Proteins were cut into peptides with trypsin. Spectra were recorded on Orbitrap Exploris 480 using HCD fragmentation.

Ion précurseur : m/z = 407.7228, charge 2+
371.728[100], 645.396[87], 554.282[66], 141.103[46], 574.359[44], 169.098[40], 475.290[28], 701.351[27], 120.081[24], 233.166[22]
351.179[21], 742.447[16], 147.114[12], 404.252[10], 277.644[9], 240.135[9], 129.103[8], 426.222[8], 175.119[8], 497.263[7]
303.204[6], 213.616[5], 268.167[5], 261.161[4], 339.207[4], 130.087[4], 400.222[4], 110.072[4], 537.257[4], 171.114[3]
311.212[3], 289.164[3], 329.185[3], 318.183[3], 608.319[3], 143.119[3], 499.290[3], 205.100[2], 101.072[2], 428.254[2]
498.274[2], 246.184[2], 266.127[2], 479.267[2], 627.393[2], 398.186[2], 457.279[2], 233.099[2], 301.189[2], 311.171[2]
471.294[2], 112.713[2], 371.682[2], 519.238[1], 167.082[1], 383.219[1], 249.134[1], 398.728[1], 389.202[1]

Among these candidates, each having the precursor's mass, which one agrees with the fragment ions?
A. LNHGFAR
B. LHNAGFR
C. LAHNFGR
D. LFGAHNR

D, peptide LFGAHNR.

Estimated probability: 99%
Peak identities:
110.072: imm(H)
120.081: imm(F)
175.119: y1
233.166: a2
249.134: y4++
261.161: b2
266.127: int. GAH
277.644: y5++
289.164: y2
318.183: b3
351.179: y6++
426.222: y3
497.263: y4
537.257: y5-NH3
554.282: y5
701.351: y6
Apparently also in the isolation window: APAVATGVK (2+), giving y1 147.114, b2 169.098, b3 240.135, y2 246.184, y3 303.204, b4 339.207, y4 404.252, y5 475.290, y6 574.359, y7 645.396, y8 742.447